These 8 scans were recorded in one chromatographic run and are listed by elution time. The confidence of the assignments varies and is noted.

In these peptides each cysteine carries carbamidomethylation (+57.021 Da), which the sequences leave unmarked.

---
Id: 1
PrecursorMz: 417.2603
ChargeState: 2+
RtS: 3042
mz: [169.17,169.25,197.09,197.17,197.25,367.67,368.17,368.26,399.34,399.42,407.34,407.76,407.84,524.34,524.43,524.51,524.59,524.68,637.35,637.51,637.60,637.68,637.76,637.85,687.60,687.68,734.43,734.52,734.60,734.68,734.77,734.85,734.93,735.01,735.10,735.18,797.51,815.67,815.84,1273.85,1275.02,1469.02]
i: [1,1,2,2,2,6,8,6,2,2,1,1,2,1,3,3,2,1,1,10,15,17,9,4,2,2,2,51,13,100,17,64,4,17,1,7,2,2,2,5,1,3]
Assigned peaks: 524.51 [y4], 637.68 [y5], 734.68 [y6], 368.17 [y6^2+], 197.17 [b2], 687.60 [b6]
Top candidate: VPIYLTK (confidence 90%)
Error: +0.2 ppm

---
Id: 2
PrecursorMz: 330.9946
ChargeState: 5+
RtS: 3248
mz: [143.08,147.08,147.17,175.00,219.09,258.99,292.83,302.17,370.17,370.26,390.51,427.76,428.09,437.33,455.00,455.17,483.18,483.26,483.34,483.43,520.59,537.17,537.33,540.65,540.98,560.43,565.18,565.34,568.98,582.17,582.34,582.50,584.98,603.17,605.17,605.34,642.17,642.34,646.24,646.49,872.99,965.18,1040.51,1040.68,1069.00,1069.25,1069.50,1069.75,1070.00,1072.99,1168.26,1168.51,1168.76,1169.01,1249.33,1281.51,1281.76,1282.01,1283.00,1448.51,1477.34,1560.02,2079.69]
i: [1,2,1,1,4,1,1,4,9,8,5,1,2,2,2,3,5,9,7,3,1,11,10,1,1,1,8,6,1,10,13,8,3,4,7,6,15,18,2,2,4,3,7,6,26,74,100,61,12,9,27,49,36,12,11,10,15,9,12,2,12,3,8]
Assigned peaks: 147.08 [y1], 1069.50 [y9], 1168.51 [y10], 584.98 [y10^2+], 390.51 [y10^3+], 1281.76 [y11], 428.09 [y11^3+], 370.17 [b3], 483.26 [b4], 565.18 [b5-NH3], 455.17 [a4], 582.17 [b5 or b10^2+]
Top candidate: RVNLVNKPELGHFK (confidence 85%) / anything else (confidence 15%)
Error: +0.0 ppm

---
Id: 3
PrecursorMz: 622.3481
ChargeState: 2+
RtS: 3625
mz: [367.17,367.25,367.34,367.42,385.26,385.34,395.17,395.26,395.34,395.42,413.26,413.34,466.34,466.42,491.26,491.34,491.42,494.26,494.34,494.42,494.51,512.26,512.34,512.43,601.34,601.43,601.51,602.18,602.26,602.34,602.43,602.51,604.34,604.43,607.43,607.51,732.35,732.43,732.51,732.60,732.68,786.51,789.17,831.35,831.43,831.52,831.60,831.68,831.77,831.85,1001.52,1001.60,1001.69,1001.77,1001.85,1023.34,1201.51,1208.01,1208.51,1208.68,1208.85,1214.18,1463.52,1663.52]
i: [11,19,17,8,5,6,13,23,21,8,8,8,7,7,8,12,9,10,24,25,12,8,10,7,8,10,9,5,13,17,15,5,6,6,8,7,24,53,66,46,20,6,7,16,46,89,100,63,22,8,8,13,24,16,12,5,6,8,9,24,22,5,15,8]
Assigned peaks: 491.34 [y4], 732.51 [y6], 367.17 [y6^2+], 831.60 [y7], 1001.69 [y9], 413.34 [b4], 512.34 [b5], 601.43 [y5-H2O], 602.34 [y5-NH3], 395.26 [b4-H2O], 494.42 [b5-H2O], 607.43 [b6-H2O], 385.34 [a4]
Top candidate: ELGIVLQNTEK (confidence 90%)
Error: -0.3 ppm

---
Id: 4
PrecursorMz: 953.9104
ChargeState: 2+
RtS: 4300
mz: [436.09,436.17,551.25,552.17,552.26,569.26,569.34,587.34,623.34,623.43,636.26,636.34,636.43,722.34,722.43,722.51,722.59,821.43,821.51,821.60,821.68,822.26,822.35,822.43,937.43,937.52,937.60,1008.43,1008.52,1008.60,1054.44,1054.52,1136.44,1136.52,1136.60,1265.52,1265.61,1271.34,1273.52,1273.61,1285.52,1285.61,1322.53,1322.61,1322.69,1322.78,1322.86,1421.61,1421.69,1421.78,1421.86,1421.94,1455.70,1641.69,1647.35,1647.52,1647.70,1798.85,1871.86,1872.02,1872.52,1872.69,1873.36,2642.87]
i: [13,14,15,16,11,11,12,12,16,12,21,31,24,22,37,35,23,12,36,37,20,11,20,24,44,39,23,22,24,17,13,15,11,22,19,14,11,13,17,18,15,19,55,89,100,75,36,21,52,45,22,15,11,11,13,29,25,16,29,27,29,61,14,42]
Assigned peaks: 552.17 [y5], 623.34 [b5]
Top candidate: FICTTCASEWVCGTSK (confidence 60%) / anything else (confidence 40%)

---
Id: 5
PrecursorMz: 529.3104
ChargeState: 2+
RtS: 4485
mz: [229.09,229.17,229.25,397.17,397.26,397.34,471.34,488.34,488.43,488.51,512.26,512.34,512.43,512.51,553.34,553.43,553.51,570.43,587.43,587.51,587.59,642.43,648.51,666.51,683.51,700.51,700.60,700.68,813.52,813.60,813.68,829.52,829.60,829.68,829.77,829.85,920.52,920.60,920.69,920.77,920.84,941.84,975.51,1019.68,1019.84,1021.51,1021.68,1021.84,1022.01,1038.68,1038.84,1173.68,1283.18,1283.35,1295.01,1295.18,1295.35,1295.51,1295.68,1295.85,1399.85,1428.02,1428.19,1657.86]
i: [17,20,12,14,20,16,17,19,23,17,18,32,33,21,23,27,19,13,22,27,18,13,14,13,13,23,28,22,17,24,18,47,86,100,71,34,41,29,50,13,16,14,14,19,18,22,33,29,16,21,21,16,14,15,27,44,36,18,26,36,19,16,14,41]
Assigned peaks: 488.43 [y4], 587.51 [y5], 700.60 [y6], 829.68 [y7], 229.17 [b2], 471.34 [b4], 570.43 [b5], 683.51 [b6]
Top candidate: VEELVLDLK (confidence 90%)
Error: -0.4 ppm

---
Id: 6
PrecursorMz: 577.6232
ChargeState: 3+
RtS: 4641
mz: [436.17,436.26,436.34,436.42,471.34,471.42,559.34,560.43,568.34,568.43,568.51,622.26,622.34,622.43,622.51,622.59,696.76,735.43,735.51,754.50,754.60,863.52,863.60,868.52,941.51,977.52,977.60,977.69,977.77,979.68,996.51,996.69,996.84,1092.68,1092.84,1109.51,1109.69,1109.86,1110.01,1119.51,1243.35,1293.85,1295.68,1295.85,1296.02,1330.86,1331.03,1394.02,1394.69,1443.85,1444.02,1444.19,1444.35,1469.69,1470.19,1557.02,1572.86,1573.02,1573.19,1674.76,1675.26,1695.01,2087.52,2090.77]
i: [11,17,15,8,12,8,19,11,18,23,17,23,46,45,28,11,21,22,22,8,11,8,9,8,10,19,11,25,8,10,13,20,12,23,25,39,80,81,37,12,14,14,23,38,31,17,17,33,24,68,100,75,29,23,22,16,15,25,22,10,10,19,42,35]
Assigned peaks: 436.26 [y3], 622.34 [y4], 735.43 [y5], 863.60 [y6], 977.69 [y7], 568.43 [b5], 754.60 [b6], 868.52 [b7], 996.69 [b8], 1109.86 [b9], 1295.85 [b10], 1557.02 [b12]
Top candidate: RVPNTWNQLWCTR (confidence 90%)
Error: +0.4 ppm

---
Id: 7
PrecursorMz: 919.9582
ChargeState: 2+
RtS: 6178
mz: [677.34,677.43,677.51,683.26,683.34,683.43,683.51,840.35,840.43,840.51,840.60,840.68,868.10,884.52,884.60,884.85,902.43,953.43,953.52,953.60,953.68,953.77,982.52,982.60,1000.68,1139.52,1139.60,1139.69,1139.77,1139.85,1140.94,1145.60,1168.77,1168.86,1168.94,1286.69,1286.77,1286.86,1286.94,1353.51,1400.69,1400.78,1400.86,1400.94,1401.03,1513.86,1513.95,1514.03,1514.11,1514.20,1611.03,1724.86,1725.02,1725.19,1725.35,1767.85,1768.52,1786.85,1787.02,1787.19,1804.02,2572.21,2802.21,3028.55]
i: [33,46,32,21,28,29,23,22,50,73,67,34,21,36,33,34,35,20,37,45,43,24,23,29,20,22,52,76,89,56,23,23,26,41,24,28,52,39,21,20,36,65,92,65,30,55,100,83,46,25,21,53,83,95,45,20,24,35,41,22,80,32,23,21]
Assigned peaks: 677.43 [y6], 840.51 [y7], 953.60 [y8], 1139.77 [y9], 1286.77 [y10], 1400.86 [y11], 1513.95 [y12], 1725.19 [y14], 1611.03 [y13-NH3], 683.43 [b6-NH3], 982.60 [b8-NH3], 1145.60 [b9-NH3]
Top candidate: NPNLNFWIYSLDNTK (confidence 90%)
Error: +1.1 ppm

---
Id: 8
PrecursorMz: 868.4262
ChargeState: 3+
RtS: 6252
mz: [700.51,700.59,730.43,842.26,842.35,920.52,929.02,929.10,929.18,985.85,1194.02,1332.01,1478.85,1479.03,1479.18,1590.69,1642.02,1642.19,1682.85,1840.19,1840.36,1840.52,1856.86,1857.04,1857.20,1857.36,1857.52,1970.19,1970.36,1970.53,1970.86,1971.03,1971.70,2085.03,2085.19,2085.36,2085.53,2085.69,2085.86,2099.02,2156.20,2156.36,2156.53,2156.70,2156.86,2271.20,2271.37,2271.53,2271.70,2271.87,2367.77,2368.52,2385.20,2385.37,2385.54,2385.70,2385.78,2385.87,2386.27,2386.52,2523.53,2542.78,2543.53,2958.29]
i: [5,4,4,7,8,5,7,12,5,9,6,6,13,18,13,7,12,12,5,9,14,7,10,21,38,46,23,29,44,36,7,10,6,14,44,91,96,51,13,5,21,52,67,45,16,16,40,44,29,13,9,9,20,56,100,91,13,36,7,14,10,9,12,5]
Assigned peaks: 700.51 [y6], 1332.01 [y11], 1479.03 [y12], 1642.02 [y13], 1857.36 [y15], 929.10 [y15^2+], 1970.36 [y16], 985.85 [y16^2+], 2085.53 [y17], 2156.53 [y18], 2271.53 [y19], 2385.54 [y20], 1840.19 [y15-NH3], 2368.52 [y20-NH3], 730.43 [b7-NH3]
Top candidate: AFNDADLQSYFFNEIKPEEVVK (confidence 90%)
Error: -0.9 ppm

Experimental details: Species listed for the study: Mycoplasmoides genitalium G37 and Mycoplasma mycoides subsp. capri str. GM12. The study tests whether the surface protein hexosylation system, which uses hexoses cleaved from exogenous oligosaccharides, is conserved in minimal-genome mycoplasmas, including the synthetic minimal bacterium JCVI-Syn3A. Membrane-enriched proteins were digested and analysed by LC-MS/MS to find hexosylated peptides and sites. Recorded for this sample: strain: JCVI-Syn3A; material: membrane-enriched cell fraction; genotype: synthetic minimal genome; medium: SP4 medium with 3 mg/mL maltose; time: stationary phase; extract: trypsin/Lys-C digest, C18 cleanup. The proteins underwent trypsin digestion. Recorded on LTQ Orbitrap Velos Pro. Expect fragment mass errors of up to 0.5 m/z.